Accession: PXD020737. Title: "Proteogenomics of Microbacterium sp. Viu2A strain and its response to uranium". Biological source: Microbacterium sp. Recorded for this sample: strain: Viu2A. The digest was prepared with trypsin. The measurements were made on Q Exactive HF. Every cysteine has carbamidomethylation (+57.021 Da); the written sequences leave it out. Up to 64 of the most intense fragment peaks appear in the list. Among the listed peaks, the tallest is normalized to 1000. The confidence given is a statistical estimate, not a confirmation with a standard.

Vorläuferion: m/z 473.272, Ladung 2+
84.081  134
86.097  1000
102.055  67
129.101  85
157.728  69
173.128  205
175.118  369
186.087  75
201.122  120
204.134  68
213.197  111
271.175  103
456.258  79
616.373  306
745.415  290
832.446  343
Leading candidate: ISEGATLVR
Chance of being right: 99%
Modifications: none
Chemical formula: C40H72N12O14
Monoisotopic mass: 944.5291 Da
Backbone bonds with an ion: 4 of 8
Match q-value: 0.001
Residues whose order the peaks leave open: G4-V8
Assignments: 86.097 = imm. L/I, 102.055 = imm. E, 173.128 = a2, 175.118 = y1, 201.122 = b2, 271.175 = y5-H2O²⁺, 616.373 = y6, 745.415 = y7, 832.446 = y8